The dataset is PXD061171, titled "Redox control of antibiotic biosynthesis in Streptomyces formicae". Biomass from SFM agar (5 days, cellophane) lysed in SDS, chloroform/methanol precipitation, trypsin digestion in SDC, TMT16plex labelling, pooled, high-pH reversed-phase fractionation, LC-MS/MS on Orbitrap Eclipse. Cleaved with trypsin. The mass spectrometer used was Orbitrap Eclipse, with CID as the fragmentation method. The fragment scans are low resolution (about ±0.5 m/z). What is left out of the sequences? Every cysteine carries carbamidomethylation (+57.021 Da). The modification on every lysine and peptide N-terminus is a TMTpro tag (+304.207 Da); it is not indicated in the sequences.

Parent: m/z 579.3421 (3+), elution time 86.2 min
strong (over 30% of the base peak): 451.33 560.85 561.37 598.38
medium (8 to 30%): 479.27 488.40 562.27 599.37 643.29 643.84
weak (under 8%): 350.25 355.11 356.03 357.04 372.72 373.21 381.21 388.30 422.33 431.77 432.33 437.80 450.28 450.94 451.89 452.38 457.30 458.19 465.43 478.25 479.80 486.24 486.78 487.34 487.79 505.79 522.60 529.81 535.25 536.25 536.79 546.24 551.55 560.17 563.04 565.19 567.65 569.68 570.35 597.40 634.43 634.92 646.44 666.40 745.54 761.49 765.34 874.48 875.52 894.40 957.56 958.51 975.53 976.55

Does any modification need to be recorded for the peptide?
No.

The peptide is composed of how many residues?
9 amino acid residues.

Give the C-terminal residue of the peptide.
That is lysine (K).

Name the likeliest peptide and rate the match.
EVLVETYFK (almost certain, 99%)

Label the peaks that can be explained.
560.85 is b7-H2O(2+), 598.38 is y2, 451.33 is y1, 488.40 is b6(2+), 599.37 is y2 13C, 643.84 is b8(2+), 479.27 is b6-H2O(2+), 437.80 is b5(2+), 975.53 is b6, 761.49 is y3, 431.77 is y4(2+), 745.54 is b4, 646.44 is b3, 976.55 is b6 13C

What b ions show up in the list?
b3, b4, b5, b6 and b8.

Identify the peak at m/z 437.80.
m/z 437.80 represents b5(2+), namely the first 5 residues (EVLVE), charge 2+.

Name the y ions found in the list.
y1, y2, y3 and y4.

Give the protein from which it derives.
RNA polymerase sigma factor (J4032_31755, A0ABY3WV49), residues 147 to 155 (not unique: other genes encoding it, 1).